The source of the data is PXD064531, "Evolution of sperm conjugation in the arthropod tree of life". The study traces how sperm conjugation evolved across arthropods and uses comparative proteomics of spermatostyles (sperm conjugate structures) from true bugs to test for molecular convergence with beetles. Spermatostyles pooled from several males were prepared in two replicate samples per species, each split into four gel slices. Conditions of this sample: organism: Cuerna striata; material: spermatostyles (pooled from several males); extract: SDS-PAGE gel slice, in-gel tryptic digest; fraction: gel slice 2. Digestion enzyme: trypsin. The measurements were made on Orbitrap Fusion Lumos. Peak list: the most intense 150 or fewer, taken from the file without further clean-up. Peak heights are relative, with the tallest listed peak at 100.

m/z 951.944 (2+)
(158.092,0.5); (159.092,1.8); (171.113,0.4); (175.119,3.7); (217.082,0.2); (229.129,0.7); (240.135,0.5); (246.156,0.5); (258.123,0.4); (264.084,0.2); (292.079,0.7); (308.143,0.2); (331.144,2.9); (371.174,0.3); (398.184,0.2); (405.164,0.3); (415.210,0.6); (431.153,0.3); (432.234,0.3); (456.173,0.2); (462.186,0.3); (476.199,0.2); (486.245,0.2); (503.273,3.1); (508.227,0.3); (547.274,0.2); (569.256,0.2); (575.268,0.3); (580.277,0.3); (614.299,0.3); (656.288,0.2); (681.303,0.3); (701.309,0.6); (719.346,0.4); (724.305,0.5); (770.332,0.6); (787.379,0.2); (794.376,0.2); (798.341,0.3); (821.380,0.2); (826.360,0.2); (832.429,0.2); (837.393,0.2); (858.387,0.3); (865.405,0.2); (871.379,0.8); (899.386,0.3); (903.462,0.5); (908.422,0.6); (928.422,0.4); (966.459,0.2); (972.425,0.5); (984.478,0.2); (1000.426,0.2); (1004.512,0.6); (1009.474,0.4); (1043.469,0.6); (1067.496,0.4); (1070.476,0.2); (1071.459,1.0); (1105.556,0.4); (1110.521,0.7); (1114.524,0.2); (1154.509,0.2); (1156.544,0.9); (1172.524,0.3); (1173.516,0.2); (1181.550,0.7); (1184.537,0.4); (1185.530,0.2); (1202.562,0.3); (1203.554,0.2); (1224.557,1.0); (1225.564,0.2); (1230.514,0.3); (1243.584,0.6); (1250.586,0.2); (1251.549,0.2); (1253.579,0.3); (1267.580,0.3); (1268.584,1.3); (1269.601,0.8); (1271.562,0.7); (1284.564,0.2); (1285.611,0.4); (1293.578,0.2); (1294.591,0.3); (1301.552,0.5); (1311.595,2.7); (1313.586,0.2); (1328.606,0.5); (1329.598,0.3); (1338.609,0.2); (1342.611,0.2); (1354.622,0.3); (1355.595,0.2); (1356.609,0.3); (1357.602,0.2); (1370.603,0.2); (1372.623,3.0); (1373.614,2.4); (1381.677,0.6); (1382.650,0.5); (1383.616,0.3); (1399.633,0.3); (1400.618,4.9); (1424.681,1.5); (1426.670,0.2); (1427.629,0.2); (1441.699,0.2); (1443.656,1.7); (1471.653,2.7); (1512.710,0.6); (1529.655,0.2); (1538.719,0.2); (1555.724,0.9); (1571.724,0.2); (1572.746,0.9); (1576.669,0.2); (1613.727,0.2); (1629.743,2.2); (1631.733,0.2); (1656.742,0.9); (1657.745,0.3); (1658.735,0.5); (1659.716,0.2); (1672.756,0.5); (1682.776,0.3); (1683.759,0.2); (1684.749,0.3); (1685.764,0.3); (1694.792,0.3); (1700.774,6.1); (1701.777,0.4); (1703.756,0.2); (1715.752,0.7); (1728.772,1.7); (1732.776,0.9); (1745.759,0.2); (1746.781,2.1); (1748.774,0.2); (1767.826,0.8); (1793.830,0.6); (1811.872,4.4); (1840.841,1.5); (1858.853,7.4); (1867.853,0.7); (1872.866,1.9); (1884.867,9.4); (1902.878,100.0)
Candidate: AVC[Carbamidomethyl]MLSNTTAISEAWAR plus a sodium ion in place of a proton (+21.982 Da), site not determined
Assignment confidence: toss-up, 40%
Other candidates: something else (toss-up, 60%)
Measured neutral mass: 1901.873 Da
Marked peaks: 158.092 = y1-NH3+ | 159.092 = immonium W | 171.113 = b2+ | 175.119 = y1+ | 229.129 = y2-NH3+ | 246.156 = y2+ | 331.144 = b3+ | 415.210 = y3-NH3+ | 432.234 = y3+ | 462.186 = b4+ | 486.245 = y4-NH3+ | 503.273 = y4+ | 547.274 = a5+ | 575.268 = b5+ | 724.305 = y6-NH3+ | 837.393 = y7-NH3+ | 858.387 = y15-NH3++ | 908.422 = y8-NH3+ | 1009.474 = y9-NH3+ | 1110.521 = y10-NH3+ | 1224.557 = y11-NH3+ | 1225.564 = y11-NH3+ isotope | 1311.595 = y12-NH3+ | 1372.623 = a13+ | 1400.618 = b13+ | 1424.681 = y13-NH3+ | 1441.699 = y13+ | 1443.656 = a14+ | 1471.653 = b14+ | 1555.724 = y14-NH3+ | 1572.746 = y14+ | 1700.774 = a16+ | 1701.777 = a16+ isotope | 1715.752 = y15-NH3+ | 1728.772 = b16+ | 1732.776 = y15+ | 1902.878 = parent+